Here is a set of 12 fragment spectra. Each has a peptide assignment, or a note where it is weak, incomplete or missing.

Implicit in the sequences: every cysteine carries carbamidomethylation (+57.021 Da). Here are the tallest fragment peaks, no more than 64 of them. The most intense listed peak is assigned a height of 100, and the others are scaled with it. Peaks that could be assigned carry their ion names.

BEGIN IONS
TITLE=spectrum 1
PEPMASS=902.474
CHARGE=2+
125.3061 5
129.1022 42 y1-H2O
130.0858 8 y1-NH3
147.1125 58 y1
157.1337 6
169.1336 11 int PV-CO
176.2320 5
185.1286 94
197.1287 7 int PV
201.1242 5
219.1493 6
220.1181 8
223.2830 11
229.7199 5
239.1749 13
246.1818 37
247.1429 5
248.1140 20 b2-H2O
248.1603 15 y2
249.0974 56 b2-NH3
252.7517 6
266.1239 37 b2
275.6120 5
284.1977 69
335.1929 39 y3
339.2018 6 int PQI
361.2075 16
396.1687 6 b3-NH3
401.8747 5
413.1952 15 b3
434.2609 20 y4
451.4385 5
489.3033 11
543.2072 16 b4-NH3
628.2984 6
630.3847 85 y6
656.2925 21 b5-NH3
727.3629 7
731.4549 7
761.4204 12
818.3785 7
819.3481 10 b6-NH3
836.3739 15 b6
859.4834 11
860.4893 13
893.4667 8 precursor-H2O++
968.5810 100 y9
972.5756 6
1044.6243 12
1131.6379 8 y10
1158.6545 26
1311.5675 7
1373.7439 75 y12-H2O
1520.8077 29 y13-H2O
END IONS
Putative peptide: QHFM(+15.99)LYPQIPVVSTK, 99%

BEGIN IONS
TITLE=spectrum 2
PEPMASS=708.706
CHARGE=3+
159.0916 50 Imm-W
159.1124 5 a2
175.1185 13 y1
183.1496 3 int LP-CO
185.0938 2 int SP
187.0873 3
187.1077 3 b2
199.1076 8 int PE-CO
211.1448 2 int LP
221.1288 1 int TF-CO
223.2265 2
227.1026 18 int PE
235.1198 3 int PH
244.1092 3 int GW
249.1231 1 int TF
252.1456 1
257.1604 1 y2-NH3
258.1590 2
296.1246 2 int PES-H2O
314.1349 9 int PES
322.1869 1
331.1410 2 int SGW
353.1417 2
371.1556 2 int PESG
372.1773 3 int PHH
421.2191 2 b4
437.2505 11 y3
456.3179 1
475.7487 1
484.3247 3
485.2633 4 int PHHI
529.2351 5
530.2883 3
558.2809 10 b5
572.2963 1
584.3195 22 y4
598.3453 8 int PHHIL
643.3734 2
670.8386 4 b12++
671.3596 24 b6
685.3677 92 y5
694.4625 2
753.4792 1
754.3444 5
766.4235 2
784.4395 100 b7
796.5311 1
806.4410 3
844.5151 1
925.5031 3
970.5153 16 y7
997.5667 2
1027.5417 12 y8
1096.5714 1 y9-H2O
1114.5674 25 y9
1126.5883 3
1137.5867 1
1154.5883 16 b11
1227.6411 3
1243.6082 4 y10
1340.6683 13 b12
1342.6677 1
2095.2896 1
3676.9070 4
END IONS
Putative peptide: VSPHHILPESGWVTFYVR, 99%

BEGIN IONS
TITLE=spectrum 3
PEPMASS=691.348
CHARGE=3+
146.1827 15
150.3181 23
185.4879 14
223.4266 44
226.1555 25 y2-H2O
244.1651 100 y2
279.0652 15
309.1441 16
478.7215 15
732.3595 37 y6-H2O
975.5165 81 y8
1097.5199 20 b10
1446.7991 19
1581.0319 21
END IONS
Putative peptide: CGHMVGKDVIPKDDYLPK, 60%; else other, 40%

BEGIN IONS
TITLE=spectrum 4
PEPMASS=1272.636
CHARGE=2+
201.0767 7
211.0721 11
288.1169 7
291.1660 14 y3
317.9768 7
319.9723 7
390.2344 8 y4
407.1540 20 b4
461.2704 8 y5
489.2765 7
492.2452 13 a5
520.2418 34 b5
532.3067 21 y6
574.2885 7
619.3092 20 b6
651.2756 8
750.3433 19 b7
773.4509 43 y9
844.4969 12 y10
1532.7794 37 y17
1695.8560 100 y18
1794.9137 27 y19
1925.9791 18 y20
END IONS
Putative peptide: SGFDLVMVYGDTNSTLAGALAAVGSK, 90%

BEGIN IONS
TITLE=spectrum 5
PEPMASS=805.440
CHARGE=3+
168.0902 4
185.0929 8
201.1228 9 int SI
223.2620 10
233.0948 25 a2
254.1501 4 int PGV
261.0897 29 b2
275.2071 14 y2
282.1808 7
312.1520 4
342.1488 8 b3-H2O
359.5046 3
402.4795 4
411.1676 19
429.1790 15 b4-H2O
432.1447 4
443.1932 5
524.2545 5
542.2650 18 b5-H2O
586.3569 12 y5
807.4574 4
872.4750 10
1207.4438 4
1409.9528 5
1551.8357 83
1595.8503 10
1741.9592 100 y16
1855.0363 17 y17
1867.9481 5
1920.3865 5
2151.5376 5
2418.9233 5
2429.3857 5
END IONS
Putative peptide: EMVSILPGVTADDIMKKPVDKK, 60%; else other, 40%

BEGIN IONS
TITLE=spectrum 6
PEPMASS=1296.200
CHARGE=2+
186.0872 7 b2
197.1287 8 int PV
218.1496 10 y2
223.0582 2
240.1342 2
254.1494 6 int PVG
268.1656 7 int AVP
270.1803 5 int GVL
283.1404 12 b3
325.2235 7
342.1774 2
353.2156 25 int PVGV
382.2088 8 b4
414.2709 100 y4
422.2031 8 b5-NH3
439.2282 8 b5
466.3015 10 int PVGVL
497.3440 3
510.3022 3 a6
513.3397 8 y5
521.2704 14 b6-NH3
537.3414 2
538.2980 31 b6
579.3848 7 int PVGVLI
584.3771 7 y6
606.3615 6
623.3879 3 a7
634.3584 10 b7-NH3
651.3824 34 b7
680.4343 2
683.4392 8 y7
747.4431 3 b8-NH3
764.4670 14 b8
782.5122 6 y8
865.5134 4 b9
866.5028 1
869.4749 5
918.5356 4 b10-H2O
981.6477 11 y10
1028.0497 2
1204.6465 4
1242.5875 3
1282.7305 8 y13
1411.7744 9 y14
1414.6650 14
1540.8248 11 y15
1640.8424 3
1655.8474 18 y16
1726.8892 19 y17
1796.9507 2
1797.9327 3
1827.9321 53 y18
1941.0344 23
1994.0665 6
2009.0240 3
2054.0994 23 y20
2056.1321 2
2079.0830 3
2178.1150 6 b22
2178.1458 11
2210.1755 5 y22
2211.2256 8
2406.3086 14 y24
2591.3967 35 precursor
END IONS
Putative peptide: ANPVGVLITADEEGEDAKVVAVPVAK, 99%

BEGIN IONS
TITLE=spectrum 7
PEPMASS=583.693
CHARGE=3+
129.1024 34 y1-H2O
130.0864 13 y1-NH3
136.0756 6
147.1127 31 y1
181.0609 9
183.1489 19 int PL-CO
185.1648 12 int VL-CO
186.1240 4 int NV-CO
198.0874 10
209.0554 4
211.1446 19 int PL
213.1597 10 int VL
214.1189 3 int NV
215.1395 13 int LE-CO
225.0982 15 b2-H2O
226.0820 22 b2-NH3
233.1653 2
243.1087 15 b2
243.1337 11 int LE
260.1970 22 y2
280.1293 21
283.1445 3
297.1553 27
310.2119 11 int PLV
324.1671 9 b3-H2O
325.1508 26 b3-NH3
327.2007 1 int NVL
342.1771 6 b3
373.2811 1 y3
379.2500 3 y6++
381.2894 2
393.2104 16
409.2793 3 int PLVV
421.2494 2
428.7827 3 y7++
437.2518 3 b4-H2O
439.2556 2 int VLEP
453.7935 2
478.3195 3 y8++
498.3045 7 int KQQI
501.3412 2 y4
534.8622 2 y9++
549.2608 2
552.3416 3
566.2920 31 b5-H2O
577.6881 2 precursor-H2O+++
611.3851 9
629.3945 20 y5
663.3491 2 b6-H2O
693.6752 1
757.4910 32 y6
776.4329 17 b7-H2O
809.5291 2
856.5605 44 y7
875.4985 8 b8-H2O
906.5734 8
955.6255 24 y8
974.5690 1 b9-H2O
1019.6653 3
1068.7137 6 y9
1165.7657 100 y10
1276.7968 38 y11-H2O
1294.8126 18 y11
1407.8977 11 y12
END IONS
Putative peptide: QNVLEPLVVKQQIIK, 99%

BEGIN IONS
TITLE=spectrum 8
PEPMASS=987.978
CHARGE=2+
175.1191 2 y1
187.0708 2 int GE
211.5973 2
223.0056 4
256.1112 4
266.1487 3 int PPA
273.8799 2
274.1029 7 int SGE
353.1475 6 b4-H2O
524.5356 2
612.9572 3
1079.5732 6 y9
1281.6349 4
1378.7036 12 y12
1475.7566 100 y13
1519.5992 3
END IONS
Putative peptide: EPSGEPPAMSSVFELIER, 90%

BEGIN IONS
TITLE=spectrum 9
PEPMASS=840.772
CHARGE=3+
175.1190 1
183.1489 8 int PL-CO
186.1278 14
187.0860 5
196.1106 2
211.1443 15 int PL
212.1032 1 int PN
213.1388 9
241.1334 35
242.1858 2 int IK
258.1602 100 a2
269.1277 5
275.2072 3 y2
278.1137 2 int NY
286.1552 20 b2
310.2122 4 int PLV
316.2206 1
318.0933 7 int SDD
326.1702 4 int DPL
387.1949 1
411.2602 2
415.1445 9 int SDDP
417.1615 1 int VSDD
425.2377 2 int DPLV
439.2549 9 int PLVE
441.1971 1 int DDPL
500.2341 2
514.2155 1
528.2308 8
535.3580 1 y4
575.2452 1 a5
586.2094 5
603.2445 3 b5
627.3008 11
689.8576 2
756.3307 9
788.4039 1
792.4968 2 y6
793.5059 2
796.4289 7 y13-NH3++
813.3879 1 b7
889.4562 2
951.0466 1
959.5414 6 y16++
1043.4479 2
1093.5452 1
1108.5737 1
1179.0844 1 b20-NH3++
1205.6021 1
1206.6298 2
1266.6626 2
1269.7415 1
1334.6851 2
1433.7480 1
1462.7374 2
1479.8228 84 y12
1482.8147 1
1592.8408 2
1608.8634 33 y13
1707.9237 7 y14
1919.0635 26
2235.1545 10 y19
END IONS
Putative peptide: WVSDDPLVEPNYAEIKEFLKK, 90%

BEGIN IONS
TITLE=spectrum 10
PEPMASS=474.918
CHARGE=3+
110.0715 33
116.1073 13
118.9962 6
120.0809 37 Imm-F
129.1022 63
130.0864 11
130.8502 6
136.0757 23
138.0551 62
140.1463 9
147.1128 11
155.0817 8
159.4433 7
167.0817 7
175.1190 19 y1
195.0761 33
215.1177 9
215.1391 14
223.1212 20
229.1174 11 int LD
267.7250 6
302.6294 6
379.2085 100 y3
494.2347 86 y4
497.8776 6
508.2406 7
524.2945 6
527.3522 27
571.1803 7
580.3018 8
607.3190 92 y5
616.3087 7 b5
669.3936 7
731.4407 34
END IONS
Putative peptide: KIMQDSILDFGR, 90%

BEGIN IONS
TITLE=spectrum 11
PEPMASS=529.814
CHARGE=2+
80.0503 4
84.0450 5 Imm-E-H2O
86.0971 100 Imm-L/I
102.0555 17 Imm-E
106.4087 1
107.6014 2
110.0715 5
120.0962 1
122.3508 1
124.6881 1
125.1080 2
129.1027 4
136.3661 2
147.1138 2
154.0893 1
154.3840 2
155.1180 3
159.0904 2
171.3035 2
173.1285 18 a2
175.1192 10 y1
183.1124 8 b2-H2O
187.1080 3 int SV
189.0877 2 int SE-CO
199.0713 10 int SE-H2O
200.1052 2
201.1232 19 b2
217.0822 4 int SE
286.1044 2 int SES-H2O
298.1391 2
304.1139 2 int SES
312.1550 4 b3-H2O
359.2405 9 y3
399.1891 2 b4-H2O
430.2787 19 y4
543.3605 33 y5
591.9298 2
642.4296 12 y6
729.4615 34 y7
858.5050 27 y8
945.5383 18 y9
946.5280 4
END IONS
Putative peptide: LSESVLAAIR, 99%

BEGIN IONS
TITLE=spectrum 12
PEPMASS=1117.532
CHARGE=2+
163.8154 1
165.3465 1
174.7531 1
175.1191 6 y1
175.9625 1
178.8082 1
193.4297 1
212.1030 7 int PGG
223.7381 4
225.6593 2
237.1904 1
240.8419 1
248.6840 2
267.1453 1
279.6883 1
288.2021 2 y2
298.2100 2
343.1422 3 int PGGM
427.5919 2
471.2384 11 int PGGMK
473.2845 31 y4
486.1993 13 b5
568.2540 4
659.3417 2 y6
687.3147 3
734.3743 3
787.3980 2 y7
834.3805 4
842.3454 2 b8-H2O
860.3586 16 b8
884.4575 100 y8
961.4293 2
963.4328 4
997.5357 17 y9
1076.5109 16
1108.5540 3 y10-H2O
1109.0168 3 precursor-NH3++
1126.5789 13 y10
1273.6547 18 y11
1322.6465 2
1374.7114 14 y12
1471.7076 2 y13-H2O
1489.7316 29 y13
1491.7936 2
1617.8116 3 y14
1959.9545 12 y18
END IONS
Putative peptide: (-17.03)-QYPGGMKDTFELPQADANIR, 99%

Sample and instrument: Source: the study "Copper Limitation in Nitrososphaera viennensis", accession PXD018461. Organism(s): Nitrososphaera viennensis EN76. The study examines how the soil ammonia-oxidizing archaeon Nitrososphaera viennensis responds to copper limitation induced by the chelator TETA. Transcriptomics compared copper-limited and copper-replete cultures. Proteomics covered only two copper-limited cultures harvested on day 13, with no control proteomes. Protease for the digest: trypsin. The mass spectrometer was Q Exactive Plus. Fragments with a clear isotope pattern were recalculated as singly charged ions.